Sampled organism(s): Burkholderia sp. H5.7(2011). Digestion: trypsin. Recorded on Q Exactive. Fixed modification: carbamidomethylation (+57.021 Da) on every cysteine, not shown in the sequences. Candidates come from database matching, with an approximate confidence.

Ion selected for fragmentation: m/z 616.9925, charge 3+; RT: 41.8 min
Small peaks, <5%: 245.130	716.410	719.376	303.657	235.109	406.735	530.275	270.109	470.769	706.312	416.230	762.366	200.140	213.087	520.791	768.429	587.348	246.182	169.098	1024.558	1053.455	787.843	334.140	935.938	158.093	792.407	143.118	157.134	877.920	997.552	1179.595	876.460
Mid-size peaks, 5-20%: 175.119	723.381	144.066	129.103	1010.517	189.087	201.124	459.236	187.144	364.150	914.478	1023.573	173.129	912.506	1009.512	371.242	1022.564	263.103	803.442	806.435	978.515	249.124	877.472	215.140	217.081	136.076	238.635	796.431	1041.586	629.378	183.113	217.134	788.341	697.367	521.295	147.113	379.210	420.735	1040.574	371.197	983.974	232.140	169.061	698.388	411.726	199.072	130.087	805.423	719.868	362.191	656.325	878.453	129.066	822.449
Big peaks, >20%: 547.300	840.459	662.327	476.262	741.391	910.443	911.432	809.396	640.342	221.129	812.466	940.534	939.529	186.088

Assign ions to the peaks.
mz,ion
175.119,y(1)
232.140,y(2)
379.210,y(3)
476.262,y(4)
238.635,y(4)^2+
547.300,y(5)
662.327,y(6)
809.396,y(7)
910.443,y(8)
1009.512,y(9)
215.140,b(2)
371.242,b(3)
640.342,b(6)
741.391,b(7)
371.197,b(7)^2+
840.459,b(8)
420.735,b(8)^2+
939.529,b(9)
1040.574,b(10)
520.791,b(10)^2+
158.093,y(1)-17
459.236,y(4)-17
530.275,y(5)-17
723.381,b(7)-18
362.191,b(7)-18^2+
822.449,b(8)-18
411.726,b(8)-18^2+
1022.564,b(10)-18
187.144,a(2)
812.466,a(8)
169.098,int AP
173.129,int TV-28
183.113,int TV-18
189.087,int DT-28
199.072,int DT-18
201.124,int TV
217.081,int DT
217.134,int PF-28
221.129,int TF-28
235.109,int FD-28
245.130,int PF
249.124,int TF
263.103,int FD
270.109,int PGD
334.140,int FDA
364.150,int TFD
940.534,b(9) iso1
1010.517,y(9) iso1
1023.573,b(10)-18 iso1
1041.586,b(10) iso1

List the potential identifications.
TIRPGDTVVTFDAPFGR, probability 99%

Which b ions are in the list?
b2, b3, b6, b7, b8, b9 and b10.

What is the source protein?
Acyltransferase (WJ96_32030, A0AAW3MUN6, Burkholderia ubonensis), residues 141 to 157 (not unique: other genes encoding it, 6).

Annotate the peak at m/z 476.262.
The identity of the m/z 476.262 peak is y(4): the last 4 residues (PFGR), charge 1+.

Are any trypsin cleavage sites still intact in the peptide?
No missed cleavages.